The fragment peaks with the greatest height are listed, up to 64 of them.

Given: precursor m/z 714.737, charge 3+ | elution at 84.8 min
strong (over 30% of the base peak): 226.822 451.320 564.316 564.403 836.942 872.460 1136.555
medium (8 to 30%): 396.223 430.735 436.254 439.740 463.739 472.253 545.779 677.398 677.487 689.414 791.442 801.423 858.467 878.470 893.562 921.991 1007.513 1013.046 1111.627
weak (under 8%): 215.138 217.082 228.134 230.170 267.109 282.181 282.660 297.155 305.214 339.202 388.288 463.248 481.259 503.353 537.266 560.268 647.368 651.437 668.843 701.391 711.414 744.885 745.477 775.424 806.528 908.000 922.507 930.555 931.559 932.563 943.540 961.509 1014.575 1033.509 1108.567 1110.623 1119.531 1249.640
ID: (+304.21)-MQLNST(+27.99)EISELIK(+304.21)
Probability correct: 90%
Modifications: a TMTpro tag on the N-terminus, formylation on T6 and a TMTpro tag on K13
Share of listed intensity explained: 45%
Observed mass: 2141.189 Da
Order taken from the database: none
Peaks accounted for: 451.320 y1 | 564.403 y2 | 1136.555 b7 | 564.316 b2 | 677.398 b3 | 791.442 b4 | 677.487 y3 | 436.254 b1 | 878.470 b5 | 893.562 y5 | 1007.513 b6 | 806.528 y4 | 305.214 cleaved tag | 1249.640 b8 | 228.134 LN internal | 217.082 ST(+27.99) internal | 1108.567 a7 | 1119.531 b7-NH3

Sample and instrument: For digestion, trypsin was used. The spectra were recorded on Orbitrap Fusion Lumos.